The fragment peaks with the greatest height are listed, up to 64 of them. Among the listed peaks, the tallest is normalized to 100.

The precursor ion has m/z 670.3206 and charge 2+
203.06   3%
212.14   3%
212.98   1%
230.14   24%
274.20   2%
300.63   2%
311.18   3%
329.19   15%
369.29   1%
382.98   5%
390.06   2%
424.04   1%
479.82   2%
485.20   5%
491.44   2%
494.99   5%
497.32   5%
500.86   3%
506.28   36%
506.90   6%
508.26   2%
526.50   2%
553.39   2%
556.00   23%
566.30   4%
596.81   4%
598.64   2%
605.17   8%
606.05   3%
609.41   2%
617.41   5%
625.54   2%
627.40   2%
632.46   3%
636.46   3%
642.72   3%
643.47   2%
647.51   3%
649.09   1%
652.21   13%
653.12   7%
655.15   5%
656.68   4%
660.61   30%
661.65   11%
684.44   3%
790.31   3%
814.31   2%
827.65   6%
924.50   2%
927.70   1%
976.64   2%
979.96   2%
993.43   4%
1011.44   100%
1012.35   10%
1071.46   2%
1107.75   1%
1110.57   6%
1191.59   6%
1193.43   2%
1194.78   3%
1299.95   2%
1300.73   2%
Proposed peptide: DNVPSFSNFGQK
Confidence: probable
Close rivals: none
Modifications: none
Monoisotopic mass: 1338.6204 Da
Precursor error: +4.6 ppm
Explained intensity: 54%
Cleavages seen: 3 of 11
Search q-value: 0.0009
Protein: Peptidase S8/S53 domain-containing protein (M408DRAFT_18182, A0A0C3AQS6)
Protein positions: 387-398
Species: Serendipita vermifera
Assigned peaks: 212.14 is b(2)-H2O+ | 230.14 is b(2)+ | 311.18 is b(3)-H2O+ | 329.19 is b(3)+ | 485.20 is a(5)+ | 506.28 is y(9)++ | 556.00 is y(10)++ | 993.43 is y(9)-H2O+ | 1011.44 is y(9)+ | 1012.35 is y(9)+ isotope | 1110.57 is y(10)+ | 1193.43 is b(11)+

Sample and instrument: Source organism: Serendipita vermifera MAFF 305830. Conditions of this sample: method: 2D LC-MS/MS, LTQ Orbitrap. Enzymatic digestion was performed using trypsin. The fragment scans are low resolution (about ±0.5 m/z).